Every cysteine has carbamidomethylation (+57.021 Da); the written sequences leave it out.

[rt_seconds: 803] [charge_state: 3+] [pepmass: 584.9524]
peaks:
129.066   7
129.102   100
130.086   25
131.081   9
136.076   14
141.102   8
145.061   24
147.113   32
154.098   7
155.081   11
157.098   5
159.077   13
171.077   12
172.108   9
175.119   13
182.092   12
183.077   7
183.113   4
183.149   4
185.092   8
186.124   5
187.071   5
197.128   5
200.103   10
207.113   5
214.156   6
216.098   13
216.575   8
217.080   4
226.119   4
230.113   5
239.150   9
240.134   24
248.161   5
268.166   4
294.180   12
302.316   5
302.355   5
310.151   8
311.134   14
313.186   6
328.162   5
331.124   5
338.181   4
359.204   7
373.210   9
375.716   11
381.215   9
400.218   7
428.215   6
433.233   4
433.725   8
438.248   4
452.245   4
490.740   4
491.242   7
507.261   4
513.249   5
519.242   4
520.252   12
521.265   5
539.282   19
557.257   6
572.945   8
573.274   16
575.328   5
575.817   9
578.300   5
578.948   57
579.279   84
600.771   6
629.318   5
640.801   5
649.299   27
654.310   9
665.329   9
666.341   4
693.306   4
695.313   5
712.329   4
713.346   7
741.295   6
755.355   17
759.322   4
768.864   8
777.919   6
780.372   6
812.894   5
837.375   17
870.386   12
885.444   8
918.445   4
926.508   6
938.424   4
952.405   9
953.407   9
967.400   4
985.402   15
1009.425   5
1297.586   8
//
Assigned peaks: y1 = 147.11 | y2 = 294.18 | y3 = 381.22 | y4 = 452.25 | y5 = 539.28 | y6 = 654.31 | y7 = 755.36 | y8 = 870.39 | y9 = 985.40 | y10^2+ = 557.26 | y11^2+ = 600.77 | y12 = 1297.59 | y12^2+ = 649.30 | y13^2+ = 713.35 | y15^2+ = 812.89 | b2 = 200.10 | b3 = 328.16 | y1-H2O = 129.10 | y1-NH3 = 130.09 | y5-H2O = 521.27 | y9-H2O = 967.40 | y14-NH3^2+ = 768.86 | b2-H2O = 182.09 | b2-NH3 = 183.08 | b3-H2O = 310.15 | b3-NH3 = 311.13 | b4-H2O = 438.25 | b7-H2O^2+ = 375.72 | b8-H2O^2+ = 433.23 | b8-NH3^2+ = 433.73 | b9-H2O^2+ = 490.74 | b9-NH3^2+ = 491.24 | a2 = 172.11 | precursor-H2O^3+ = 578.95 | precursor-NH3^3+ = 579.28 | internal SA-CO = 131.08 | internal PS-CO = 157.10 | internal SA = 159.08 | internal PS = 185.09 | internal DT = 217.08 | internal KPS = 313.19 | internal PSKD = 428.22
Putative IDs:
1. QAQKPSKDDTDSASFK - secure, 99%
Modified residues: none; Share of listed intensity explained: 59%; Bonds covered: 15 of 15; Observed mass: 1751.835 Da; Cleavage: one end was not made by the enzyme; Order not fixed by the main ion series: none

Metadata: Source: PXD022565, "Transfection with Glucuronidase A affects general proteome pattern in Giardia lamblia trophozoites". Species: Giardia duodenalis assemblage B. The sample: strain: WBC6; material: trophozoites; genotype: wild type (untransfected); medium: modified TYI-S-33. Digestion was done with trypsin. Mass spectrometer: Q Exactive HF. Fragmentation method: HCD.